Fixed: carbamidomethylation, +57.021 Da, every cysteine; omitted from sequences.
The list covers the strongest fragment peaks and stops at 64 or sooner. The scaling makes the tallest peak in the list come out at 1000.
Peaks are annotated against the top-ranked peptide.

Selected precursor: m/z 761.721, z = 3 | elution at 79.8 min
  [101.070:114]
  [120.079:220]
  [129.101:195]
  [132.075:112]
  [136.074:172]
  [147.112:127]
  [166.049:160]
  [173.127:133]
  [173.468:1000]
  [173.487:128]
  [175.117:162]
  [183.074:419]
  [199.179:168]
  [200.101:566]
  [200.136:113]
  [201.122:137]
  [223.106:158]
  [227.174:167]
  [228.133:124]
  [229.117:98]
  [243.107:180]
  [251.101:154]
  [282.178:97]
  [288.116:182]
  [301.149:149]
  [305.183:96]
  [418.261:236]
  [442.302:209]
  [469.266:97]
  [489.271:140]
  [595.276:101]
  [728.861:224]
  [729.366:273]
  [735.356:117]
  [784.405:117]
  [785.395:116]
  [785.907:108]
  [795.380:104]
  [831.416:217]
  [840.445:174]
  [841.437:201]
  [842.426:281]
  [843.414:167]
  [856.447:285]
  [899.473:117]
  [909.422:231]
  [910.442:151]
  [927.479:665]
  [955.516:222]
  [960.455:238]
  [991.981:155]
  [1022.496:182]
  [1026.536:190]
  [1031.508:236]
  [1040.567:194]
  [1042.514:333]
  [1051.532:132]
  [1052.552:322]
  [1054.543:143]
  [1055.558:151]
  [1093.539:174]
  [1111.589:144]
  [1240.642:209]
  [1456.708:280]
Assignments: 101.07 = immonium Q; 129.10 = y1-H2O; 147.11 = y1; 183.07 = b2-NH3; 200.10 = b2; 201.12 = y4-NH3^2+; 288.12 = int TEG; 301.15 = b3; 305.18 = y3; 418.26 = y4; 728.86 = y14^2+; 729.37 = y14^2+ isotope; 785.40 = y15^2+; 840.45 = y8; 842.43 = y16^2+; 910.44 = y9-NH3; 927.48 = y9; 991.98 = y19^2+; 1040.57 = y10; 1042.51 = y20^2+; 1111.59 = y11; 1240.64 = y12; 1456.71 = y14
Candidate: AQTEGINISEEALSHLGDIGTK
Match confidence: firm, 99%
PTMs: none
Calculated mass: 2282.1390 Da
Matched intensity: 42%
Backbone bonds with an ion: 13 of 21

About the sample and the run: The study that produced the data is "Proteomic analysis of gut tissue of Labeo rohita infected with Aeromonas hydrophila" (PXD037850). Sample origin: Labeo rohita. SDS lysis, FASP trypsin digestion, C18 tip cleanup; 1 ug peptides on Easy-nLC 1200 with Orbitrap Fusion, 120 min gradient, DDA, label-free quantification. Conditions of this sample: material: intestine tissue; treatment: vehicle (PBS injection); time: 48 hours post infection. Proteolysis was carried out with trypsin. Instrument = Orbitrap Fusion; fragmentation = HCD.